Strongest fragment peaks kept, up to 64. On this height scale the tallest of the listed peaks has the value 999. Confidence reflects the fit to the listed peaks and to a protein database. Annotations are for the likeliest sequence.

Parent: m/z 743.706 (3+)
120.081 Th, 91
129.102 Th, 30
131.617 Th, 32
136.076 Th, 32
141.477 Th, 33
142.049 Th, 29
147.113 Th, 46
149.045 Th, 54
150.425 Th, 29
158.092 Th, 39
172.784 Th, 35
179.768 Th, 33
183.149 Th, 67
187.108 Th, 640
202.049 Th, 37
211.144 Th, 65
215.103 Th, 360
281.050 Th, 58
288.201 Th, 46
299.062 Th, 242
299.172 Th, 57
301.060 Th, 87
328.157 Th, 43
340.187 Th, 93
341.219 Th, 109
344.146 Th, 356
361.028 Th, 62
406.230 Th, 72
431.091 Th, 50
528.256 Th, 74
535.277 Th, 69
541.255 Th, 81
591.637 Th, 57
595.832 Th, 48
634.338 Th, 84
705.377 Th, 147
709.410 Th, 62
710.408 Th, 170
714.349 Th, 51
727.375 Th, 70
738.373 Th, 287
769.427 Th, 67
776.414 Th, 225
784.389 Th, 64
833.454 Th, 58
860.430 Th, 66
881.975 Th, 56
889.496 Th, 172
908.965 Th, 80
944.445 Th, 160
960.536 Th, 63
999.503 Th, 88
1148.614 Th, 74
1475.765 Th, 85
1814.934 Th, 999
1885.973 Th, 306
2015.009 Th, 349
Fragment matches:
- 147.113: y1+ +K
- 406.230: y4+ +AST
- 535.277: y5+ +E
- 634.338: y6+ +V
- 705.377: y7+ +A
- 776.414: y8+ +A
- 889.496: y9+ +I
- 960.536: y10+ +A
- 1148.614: y12+ +ST
- 727.375: y15++ +PAH
- 1814.934: y18+ +PLE[+21.9819]
- 1885.973: y19+ +A
- 2015.009: y20+ +E
- 215.103: b2+ +DV
- 344.146: b3+ +E
- 944.445: b9+
- 541.255: b10++ +H
- 129.102: y1-H2O+
- 999.503: y20-NH3++
- 187.108: a2+
- 183.149: internal-PL-CO
- 211.144: internal-PL
Call: DVEAPLEPAHSTAIAAVEASTK with a sodium ion in place of a proton (+21.982 Da); the site is not settled, 90%
Protein: Pyruvate kinase (LOC113500423, A0A7E5W8P4) | Species: Trichoplusia ni | Measured neutral mass: 2228.096 Da

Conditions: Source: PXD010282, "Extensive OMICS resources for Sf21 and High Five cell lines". The study's record names Spodoptera frugiperda and Trichoplusia ni. Recorded for this sample: strain: High Five; material: cells; extract: tryptic peptides, high pH reversed-phase prefractionated; method: MaxQuant Andromeda peak list, HCD FTMS. Peptides were produced with trypsin as the protease. These are deconvoluted peaks, so an ion of higher charge, the precursor included, can appear at its 1+ m/z.